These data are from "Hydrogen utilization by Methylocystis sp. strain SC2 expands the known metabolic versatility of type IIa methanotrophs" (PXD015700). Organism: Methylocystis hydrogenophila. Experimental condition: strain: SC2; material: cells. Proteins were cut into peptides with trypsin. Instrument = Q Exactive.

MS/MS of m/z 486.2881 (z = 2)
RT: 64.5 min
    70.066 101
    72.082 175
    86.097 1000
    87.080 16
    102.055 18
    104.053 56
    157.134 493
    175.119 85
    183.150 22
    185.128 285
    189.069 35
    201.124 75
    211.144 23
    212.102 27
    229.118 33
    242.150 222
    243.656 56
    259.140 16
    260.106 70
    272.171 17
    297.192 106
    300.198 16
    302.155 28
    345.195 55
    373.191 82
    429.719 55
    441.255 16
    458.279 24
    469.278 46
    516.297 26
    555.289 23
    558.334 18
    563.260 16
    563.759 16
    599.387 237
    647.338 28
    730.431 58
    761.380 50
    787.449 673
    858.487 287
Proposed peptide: LAGMLPITR - 99%
Mods: none | Chemical formula: C43H78N12O11S | Theoretical neutral mass: 970.5634 Da | Matched intensity: 84% | Bonds covered: 6 of 8 | Protein match: Lipase (F7D13_12995, A0ABX6EL92) | Observed mass: 970.562 Da | Order not shown by the fragments: P6-T8
Labelled peaks:
- 86.097: immonium L/I
- 787.449: y7
- 157.134: a2
- 858.487: y8
- 185.128: b2
- 599.387: y5
- 242.150: b3
- 70.066: immonium P
- 175.119: y1
- 373.191: b4
- 260.106: int. AGM
- 730.431: y6
- 243.656: y4++
- 104.053: immonium M
- 345.195: a4
- 469.278: y4-NH3
- 189.069: int. GM
- 302.155: int. GML
- 211.144: int. LP
- 183.150: int. LP-CO
- 259.140: y2-NH3
- 300.198: y5++